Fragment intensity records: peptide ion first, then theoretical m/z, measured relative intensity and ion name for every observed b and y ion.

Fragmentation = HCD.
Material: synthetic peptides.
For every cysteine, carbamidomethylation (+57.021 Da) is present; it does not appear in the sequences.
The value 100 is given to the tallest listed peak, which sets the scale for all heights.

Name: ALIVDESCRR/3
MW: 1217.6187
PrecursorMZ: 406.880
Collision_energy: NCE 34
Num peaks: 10
175.119 100 y(1)
185.128 15 b(2)
246.129 12 y(3)++
289.645 18 y(4)++
354.166 79 y(5)++
411.680 17 y(6)++
461.214 55 y(7)++
517.756 64 y(8)++
574.298 7 y(9)++
822.352 4 y(6)

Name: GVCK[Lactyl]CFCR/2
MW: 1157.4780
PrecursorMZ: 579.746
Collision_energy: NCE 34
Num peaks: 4
157.097 68 b(2)
175.119 100 y(1)
317.128 7 b(3)
339.141 13 b(5)++

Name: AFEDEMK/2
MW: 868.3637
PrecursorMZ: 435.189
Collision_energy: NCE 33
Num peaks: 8
147.113 52 y(1)
219.113 20 b(2)
278.153 81 y(2)
399.671 3 y(6)++
407.196 20 y(3)
522.223 48 y(4)
651.265 100 y(5)
798.334 30 y(6)